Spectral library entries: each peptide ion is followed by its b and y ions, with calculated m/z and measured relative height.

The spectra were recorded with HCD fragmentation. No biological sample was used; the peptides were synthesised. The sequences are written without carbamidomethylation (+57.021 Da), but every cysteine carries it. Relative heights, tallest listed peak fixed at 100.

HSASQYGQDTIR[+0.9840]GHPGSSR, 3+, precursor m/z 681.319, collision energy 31
mass 136.073; ab 4; annotation imm Y
mass 175.119; ab 4; annotation y1
mass 225.098; ab 40; annotation b2
mass 252.132; ab 3; annotation y5++
mass 262.151; ab 1; annotation y2
mass 296.135; ab 6; annotation b3
mass 320.662; ab 7; annotation y6++
mass 337.648; ab 2; annotation b6++
mass 349.172; ab 23; annotation y7++
mass 366.159; ab 3; annotation b7++
mass 383.167; ab 4; annotation b4
mass 406.204; ab 9; annotation y4
mass 427.715; ab 7; annotation y8++
mass 430.188; ab 2; annotation b8++
mass 484.257; ab 2; annotation y9++
mass 503.257; ab 100; annotation y5
mass 511.226; ab 15; annotation b5
mass 534.781; ab 5; annotation y10++
mass 538.226; ab 15; annotation b10++
mass 592.294; ab 1; annotation y11++
mass 640.316; ab 15; annotation y6
mass 674.289; ab 17; annotation b6
mass 684.834; ab 6; annotation y13++
mass 697.338; ab 78; annotation y7
mass 731.311; ab 7; annotation b7
mass 766.366; ab 5; annotation y14++
mass 770.350; ab 5; annotation b14++
mass 854.423; ab 17; annotation y8
mass 859.369; ab 8; annotation b8
mass 873.911; ab 6; annotation y16++
mass 909.430; ab 10; annotation y17++
mass 952.946; ab 10; annotation y18++
mass 967.507; ab 5; annotation y9
mass 974.396; ab 12; annotation b9
mass 1068.554; ab 3; annotation y10
mass 1075.444; ab 11; annotation b10
mass 1183.581; ab 2; annotation y11
mass 1188.528; ab 9; annotation b11
mass 1345.613; ab 1; annotation b12
mass 1402.635; ab 1; annotation b13

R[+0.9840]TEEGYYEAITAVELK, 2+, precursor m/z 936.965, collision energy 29
mass 147.113; ab 6; annotation y1
mass 259.140; ab 9; annotation b2
mass 260.197; ab 11; annotation y2
mass 388.183; ab 4; annotation b3
mass 389.239; ab 19; annotation y3
mass 488.308; ab 16; annotation y4
mass 517.225; ab 2; annotation b4
mass 559.345; ab 17; annotation y5
mass 574.247; ab 1; annotation b5
mass 660.393; ab 44; annotation y6
mass 773.477; ab 24; annotation y7
mass 844.514; ab 42; annotation y8
mass 973.556; ab 51; annotation y9
mass 1136.620; ab 100; annotation y10
mass 1299.683; ab 24; annotation y11
mass 1356.705; ab 62; annotation y12
mass 1485.747; ab 25; annotation y13
mass 1614.790; ab 14; annotation y14
mass 1715.837; ab 4; annotation y15

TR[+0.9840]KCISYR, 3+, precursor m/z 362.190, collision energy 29
mass 175.119; ab 18; annotation y1
mass 213.111; ab 3; annotation y3++
mass 259.140; ab 1; annotation b2
mass 338.182; ab 32; annotation y2
mass 349.668; ab 1; annotation y5++
mass 387.235; ab 1; annotation b3
mass 413.716; ab 28; annotation y6++
mass 425.214; ab 100; annotation y3
mass 538.298; ab 23; annotation y4
mass 547.266; ab 2; annotation b4
mass 698.329; ab 38; annotation y5
mass 826.424; ab 4; annotation y6